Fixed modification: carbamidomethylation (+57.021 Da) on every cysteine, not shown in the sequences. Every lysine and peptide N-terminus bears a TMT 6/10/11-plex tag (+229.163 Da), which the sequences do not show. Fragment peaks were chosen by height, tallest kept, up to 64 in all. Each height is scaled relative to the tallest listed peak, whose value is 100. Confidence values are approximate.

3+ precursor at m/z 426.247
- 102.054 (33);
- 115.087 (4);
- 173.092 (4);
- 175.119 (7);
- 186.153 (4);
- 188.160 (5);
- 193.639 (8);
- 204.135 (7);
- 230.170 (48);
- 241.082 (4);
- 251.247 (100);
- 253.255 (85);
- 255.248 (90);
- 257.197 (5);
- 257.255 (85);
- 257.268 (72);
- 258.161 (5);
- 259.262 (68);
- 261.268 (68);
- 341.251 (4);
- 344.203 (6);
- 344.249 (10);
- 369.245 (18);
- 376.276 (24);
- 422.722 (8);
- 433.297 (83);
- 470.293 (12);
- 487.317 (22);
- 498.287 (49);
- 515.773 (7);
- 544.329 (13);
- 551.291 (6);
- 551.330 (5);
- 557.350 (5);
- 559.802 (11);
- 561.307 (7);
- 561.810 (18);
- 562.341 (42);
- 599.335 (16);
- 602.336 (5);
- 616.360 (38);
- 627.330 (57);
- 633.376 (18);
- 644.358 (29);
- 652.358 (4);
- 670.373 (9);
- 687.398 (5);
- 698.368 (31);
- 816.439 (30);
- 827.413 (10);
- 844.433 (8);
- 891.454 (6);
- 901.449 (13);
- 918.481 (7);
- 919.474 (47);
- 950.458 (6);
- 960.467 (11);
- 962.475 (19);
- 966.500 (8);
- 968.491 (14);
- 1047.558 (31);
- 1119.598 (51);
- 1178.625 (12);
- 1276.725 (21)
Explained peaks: 433.297 (y2), 627.330 (b3-NH3), 498.287 (b2-NH3), 230.170 (cleaved tag), 562.341 (y3), 616.360 (a3), 102.054 (imm(E)), 698.368 (b4-NH3), 816.439 (a5), 644.358 (b3), 376.276 (y1), 487.317 (a2), 1276.725 (prec), 633.376 (y4), 544.329 (y3-H2O), 901.449 (b6), 827.413 (b5-NH3), 422.722 (b5²⁺), 193.639 (b1²⁺), 844.433 (b5), 891.454 (y6), 258.161 (b2²⁺)
Candidate: REEAEGK (confidence 0.99)
PTMs: only the fixed ones
Calculated monoisotopic mass: 1275.7189 Da
Explained intensity: 38%
Bond coverage: 6 of 6
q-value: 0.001
Precursor neutral mass: 1275.719 Da

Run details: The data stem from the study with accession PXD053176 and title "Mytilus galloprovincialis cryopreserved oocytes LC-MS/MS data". The sample was prepared from Mytilus galloprovincialis. The sample: material: oocytes; multiplexed conditions: seawater control, DMSO 1.5 M, ethylene glycol 1.5 M, each cryoprotectant with flash freezing or monitored slow freezing; fraction: 1. Protease used: trypsin. MS/MS acquired on LTQ Orbitrap Elite.